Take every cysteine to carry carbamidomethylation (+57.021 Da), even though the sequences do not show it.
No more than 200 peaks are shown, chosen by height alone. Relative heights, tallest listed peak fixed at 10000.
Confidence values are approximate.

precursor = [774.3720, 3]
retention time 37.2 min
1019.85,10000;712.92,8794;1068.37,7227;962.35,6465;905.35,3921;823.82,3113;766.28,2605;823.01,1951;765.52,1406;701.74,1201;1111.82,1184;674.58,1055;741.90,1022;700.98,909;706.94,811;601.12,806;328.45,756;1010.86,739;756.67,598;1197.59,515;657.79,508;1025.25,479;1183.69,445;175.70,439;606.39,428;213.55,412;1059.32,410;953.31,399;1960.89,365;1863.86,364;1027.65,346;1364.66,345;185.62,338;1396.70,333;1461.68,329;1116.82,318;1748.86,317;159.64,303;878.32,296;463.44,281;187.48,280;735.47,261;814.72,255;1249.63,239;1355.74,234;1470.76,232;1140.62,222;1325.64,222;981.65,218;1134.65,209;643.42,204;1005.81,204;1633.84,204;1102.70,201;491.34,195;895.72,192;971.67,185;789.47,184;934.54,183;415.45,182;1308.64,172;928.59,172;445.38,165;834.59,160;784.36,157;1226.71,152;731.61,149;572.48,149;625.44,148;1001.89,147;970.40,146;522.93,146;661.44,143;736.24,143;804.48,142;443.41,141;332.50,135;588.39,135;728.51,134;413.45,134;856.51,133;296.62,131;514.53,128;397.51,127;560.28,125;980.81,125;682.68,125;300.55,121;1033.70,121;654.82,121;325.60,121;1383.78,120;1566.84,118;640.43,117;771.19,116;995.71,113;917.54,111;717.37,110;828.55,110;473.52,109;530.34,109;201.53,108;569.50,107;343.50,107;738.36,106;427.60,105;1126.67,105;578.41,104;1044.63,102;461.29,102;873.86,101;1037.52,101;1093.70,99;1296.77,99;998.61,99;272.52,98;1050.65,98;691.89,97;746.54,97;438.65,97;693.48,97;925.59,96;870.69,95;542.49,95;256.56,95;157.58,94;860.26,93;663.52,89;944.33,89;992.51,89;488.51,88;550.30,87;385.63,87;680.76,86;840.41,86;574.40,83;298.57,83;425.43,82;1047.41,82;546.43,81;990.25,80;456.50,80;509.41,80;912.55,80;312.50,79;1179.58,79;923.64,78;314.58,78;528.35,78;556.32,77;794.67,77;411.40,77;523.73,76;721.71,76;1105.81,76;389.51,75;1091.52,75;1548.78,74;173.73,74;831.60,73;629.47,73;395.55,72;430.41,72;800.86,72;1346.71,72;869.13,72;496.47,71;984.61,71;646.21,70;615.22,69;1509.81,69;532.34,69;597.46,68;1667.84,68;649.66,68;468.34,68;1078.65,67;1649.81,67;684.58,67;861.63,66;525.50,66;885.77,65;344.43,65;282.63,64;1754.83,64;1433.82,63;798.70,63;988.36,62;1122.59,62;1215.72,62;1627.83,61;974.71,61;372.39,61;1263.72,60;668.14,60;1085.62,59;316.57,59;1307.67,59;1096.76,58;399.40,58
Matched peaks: 601.12 (y10++), 700.98 (y12++ +SI), 765.52 (y13++ +E), 823.01 (y14++ +D), 962.35 (y16++ +DY), 1019.85 (y17++ +D), 1068.37 (y18++ +P), 1111.82 (y19++ +S), 1027.65 (y8-NH3), 1183.69 (y10-NH3), 1102.70 (y19-H2O++), 674.58 (y5 or y17-NH3+++)
Best hit: VSPDDYDESIGVVRDWVVDR 99%
Intensity explained: 40%
Backbone bonds with an ion: 8 of 19
Order not fixed by the main ion series: D5-Y6, S9-I10, G11-R20

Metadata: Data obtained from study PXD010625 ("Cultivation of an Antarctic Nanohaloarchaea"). The sample: run type: fraction series; organism: Candidatus Nanohaloarchaeum antarcticus with Halorubrum lacusprofundi (enrichment co-culture); material: cells (whole cell protein extract); extract: SDS-PAGE gel slice, in-gel trypsin digest; fraction: gel slice below 52 kDa. The protease used was trypsin. Data were collected on Orbitrap Fusion Lumos. Fragment m/z values are accurate only to about 0.5.